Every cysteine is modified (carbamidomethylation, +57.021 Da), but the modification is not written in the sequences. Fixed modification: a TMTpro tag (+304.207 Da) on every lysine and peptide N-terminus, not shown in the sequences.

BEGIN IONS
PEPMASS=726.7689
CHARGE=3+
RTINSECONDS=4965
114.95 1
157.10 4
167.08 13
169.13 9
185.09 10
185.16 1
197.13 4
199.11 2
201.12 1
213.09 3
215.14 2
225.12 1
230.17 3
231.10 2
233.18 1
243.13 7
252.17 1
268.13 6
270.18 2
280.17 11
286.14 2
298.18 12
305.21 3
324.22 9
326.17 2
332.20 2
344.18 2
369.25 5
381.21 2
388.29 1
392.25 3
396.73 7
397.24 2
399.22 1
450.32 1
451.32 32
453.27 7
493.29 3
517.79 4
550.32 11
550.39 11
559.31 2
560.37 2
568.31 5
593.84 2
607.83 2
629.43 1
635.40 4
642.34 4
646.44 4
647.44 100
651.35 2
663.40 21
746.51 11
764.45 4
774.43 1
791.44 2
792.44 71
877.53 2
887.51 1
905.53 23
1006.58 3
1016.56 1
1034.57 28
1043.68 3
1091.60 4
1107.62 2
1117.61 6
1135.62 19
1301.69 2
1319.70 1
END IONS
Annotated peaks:
y1 +K	451.32
y2 +V	550.39
y3 +P	647.44
y3++	324.22
y4 +V	746.51
y7 +PSL	1043.68
b1 +S	392.25
b2 +T	493.29
b3 +G	550.32
b4 +L	663.40
b5 +E	792.44
b6 +L	905.53
b7 +E	1034.57
b8 +T	1135.62
b10 +PS	1319.70
y3-H2O	629.43
b5-H2O	774.43
b6-H2O	887.51
b7-H2O	1016.56
b8-H2O	1117.61
b10-H2O	1301.69
a4	635.40
a5	764.45
a6	877.53
a7	1006.58
a8	1107.62
internal PS-CO	157.10
internal PS-H2O	167.08
internal VP-CO	169.13
internal PS	185.09
internal VP	197.13
internal TP	199.11
internal SL	201.12
internal ET-H2O	213.09
internal LE-CO	215.14
internal LE-H2O	225.12
internal ET	231.10
internal LE	243.13
internal TPS-H2O	268.13
internal PSL-H2O	280.17
internal TPS	286.14
internal PSL	298.18
internal LET-H2O	326.17
internal LET	344.18
internal PSLV	397.24
internal TPSL	399.22
cleaved tag	305.21
Sequence: STGLELETPSLVPVK [0.99]
Modified residues: only the fixed ones
Monoisotopic mass: 2177.2804 Da
Matched intensity: 88%
Bond coverage: 13 of 14
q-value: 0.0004
Taxon: Homo sapiens
Residues whose order the peaks leave open: P9-S10

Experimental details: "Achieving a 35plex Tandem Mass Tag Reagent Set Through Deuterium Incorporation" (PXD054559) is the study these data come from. Derived from Homo sapiens. Experimental condition: material: cells. The peptides come from proteins digested with trypsin. The spectra were recorded with HCD fragmentation.